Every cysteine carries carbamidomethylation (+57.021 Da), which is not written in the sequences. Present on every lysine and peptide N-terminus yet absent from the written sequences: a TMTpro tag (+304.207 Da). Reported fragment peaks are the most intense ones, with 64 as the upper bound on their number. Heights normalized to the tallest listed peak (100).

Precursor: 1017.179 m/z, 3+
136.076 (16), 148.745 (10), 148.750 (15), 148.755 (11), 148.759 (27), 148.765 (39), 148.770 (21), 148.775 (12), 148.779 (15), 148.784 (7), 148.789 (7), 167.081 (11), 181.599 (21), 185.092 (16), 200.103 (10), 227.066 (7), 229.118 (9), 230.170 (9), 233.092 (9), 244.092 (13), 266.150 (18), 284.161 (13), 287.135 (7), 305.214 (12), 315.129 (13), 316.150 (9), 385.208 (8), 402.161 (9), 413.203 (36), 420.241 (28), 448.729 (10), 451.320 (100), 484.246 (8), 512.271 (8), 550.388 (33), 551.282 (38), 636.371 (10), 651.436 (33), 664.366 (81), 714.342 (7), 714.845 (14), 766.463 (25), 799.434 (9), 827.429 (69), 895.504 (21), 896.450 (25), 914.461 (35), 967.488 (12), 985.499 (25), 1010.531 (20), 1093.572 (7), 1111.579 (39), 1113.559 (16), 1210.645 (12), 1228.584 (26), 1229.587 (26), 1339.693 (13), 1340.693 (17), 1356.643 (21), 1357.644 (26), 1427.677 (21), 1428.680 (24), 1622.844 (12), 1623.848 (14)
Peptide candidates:
1. DMLYSAQDQAPSVEVTDEDTVK 99%
PTMs: only the fixed ones
Molecular formula: C118[13C]14H211N27[15N]4O48S
Bond coverage: 19 of 21
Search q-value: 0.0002
Protein match: Solute carrier family 53 member 1 (Xpr1, Q9Z0U0)
Location: 27-48
Protein's organism: Mus musculus
Peak assignments: 451.32 [y1] | 550.39 [y2] | 651.44 [y3] | 766.46 [y4] | 895.50 [y5] | 1010.53 [y6] | 1111.58 [y7] | 1210.65 [y8] | 1339.69 [y9] | 1622.84 [y12] | 420.24 [b1] | 551.28 [b2] | 664.37 [b3] | 827.43 [b4] | 914.46 [b5] | 985.50 [b6] | 1113.56 [b7] | 1228.58 [b8] | 1356.64 [b9] | 1427.68 [b10] | 1093.57 [y7-H2O] | 896.45 [b5-H2O] | 967.49 [b6-H2O] | 636.37 [a3] | 799.43 [a4] | 167.08 [int. PS-H2O] | 185.09 [int. PS] | 200.10 [int. AQ] | 229.12 [int. VE] | 244.09 [int. QD] | 266.15 [int. PSV-H2O] | 284.16 [int. PSV] | 287.14 [int. SAQ] | 315.13 [int. AQD] | 316.15 [int. SVE] | 402.16 [int. SAQD] | 413.20 [int. PSVE] | 512.27 [int. PSVEV] | 136.08 [Y immonium] | 305.21 [intact tag] | 1229.59 [b8 isotope] | 1340.69 [y9 isotope] | 1357.64 [b9 isotope] | 1428.68 [b10 isotope] | 1623.85 [y12 isotope]

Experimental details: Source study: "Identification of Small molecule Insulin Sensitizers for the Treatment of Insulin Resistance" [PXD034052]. Sample species: Mus musculus. Conditions of this sample: multiplex: pooled TMTpro-16plex channels of mixed experimental conditions. The proteins underwent trypsin digestion. Instrument and fragmentation method: Orbitrap Eclipse, HCD.